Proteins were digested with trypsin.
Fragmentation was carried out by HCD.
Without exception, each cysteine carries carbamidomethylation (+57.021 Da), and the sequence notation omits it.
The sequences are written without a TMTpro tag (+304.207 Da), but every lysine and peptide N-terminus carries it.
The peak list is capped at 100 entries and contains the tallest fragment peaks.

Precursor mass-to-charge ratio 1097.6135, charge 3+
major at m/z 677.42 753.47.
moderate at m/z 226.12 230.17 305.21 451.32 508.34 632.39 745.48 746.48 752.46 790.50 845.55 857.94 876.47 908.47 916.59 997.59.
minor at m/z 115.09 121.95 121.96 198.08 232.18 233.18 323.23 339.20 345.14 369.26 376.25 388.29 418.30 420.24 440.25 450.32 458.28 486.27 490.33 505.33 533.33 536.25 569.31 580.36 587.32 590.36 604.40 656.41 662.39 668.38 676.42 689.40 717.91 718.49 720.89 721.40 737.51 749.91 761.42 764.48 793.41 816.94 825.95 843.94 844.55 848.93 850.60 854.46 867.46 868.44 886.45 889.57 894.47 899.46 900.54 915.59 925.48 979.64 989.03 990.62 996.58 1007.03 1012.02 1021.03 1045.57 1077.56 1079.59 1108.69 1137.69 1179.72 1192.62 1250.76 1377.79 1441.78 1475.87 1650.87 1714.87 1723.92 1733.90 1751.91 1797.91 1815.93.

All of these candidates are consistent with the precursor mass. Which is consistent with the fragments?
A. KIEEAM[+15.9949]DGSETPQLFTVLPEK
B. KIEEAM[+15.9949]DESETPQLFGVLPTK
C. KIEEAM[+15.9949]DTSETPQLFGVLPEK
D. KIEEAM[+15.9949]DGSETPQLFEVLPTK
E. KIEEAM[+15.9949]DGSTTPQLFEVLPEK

A - KIEEAM[+15.9949]DGSETPQLFTVLPEK.

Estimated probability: 0.90
Fragment assignments: 305.21 (tag ion) | 339.20 (internal PQL) | 369.26 (b(1) 2+) | 440.25 (internal TPQL) | 451.32 (y(1)) | 486.27 (internal PQLF) | 490.33 (b(3) 2+) | 580.36 (y(2)) | 587.32 (internal PQLFT) | 590.36 (b(5) 2+) | 677.42 (y(3)) | 721.40 (b(7) 2+) | 737.51 (b(1)) | 749.91 (b(8) 2+) | 790.50 (y(4)) | 793.41 (b(9) 2+) | 848.93 (b(10)-H2O 2+) | 850.60 (b(2)) | 857.94 (b(10) 2+) | 889.57 (y(5)) | 899.46 (b(11)-H2O 2+) | 908.47 (b(11) 2+) | 979.64 (b(3)) | 990.62 (y(6)) | 1012.02 (b(13)-H2O 2+) | 1021.03 (b(13) 2+) | 1077.56 (b(14) 2+) | 1108.69 (b(4)) | 1137.69 (y(7)) | 1179.72 (b(5)) | 1192.62 (b(16)-H2O 2+) | 1250.76 (y(8)) | 1377.79 (b(7)-CH4SO) | 1441.78 (b(7)) | 1475.87 (y(10)) | 1714.87 (b(10)) | 1797.91 (b(11)-H2O) | 1815.93 (b(11))